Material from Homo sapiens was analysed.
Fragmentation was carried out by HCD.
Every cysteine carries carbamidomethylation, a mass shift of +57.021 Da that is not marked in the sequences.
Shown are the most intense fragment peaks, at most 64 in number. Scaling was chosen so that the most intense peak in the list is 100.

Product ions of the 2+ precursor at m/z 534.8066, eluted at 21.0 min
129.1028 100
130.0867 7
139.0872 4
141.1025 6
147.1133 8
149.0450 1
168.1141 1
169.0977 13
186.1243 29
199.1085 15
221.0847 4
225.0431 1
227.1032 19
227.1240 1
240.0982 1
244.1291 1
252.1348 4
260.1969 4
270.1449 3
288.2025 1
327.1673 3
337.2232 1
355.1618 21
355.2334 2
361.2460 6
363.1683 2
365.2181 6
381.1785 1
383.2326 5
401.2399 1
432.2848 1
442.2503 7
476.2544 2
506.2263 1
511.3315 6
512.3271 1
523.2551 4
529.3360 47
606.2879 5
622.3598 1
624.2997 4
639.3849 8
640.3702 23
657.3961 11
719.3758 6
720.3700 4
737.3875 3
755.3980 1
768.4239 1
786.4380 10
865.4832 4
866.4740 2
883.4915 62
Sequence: GKPEQPATLK
Probability: 99%
PTMs: none
Elemental formula: C47H81N13O15
Calculated mass: 1067.5975 Da
Matched intensity: 86%
Bonds covered: 8 of 9
From protein: E3 ubiquitin-protein ligase SH3RF2 (SH3RF2, Q8TEC5)
Protein positions: 663-672
Organism: Homo sapiens
Precursor neutral mass: 1067.599 Da
Order taken from the database: G1-K2
Fragment annotation:
129.1028 100 y1-H2O
130.0867 7 y1-NH3
139.0872 4 unassigned
141.1025 6 unassigned
147.1133 8 y1
149.0450 1 unassigned
168.1141 1 b2-H2O
169.0977 13 b2-NH3
186.1243 29 b2
199.1085 15 int PE-CO
221.0847 4 unassigned
225.0431 1 unassigned
227.1032 19 int PE
227.1240 1 unassigned
240.0982 1 unassigned
244.1291 1 unassigned
252.1348 4 int PAT-H2O
260.1969 4 y2
270.1449 3 int PAT
288.2025 1 unassigned
327.1673 3 unassigned
337.2232 1 unassigned
355.1618 21 int PEQ
355.2334 2 unassigned
361.2460 6 y3
363.1683 2 unassigned
365.2181 6 unassigned
381.1785 1 unassigned
383.2326 5 int PATL
401.2399 1 unassigned
432.2848 1 y4
442.2503 7 y8++
476.2544 2 unassigned
506.2263 1 unassigned
511.3315 6 unassigned
512.3271 1 unassigned
523.2551 4 b5-NH3
529.3360 47 y5
606.2879 5 unassigned
622.3598 1 unassigned
624.2997 4 int PEQPAT
639.3849 8 y6-H2O
640.3702 23 y6-NH3
657.3961 11 y6
719.3758 6 unassigned
720.3700 4 unassigned
737.3875 3 unassigned
755.3980 1 unassigned
768.4239 1 y7-H2O
786.4380 10 y7
865.4832 4 y8-H2O
866.4740 2 unassigned
883.4915 62 y8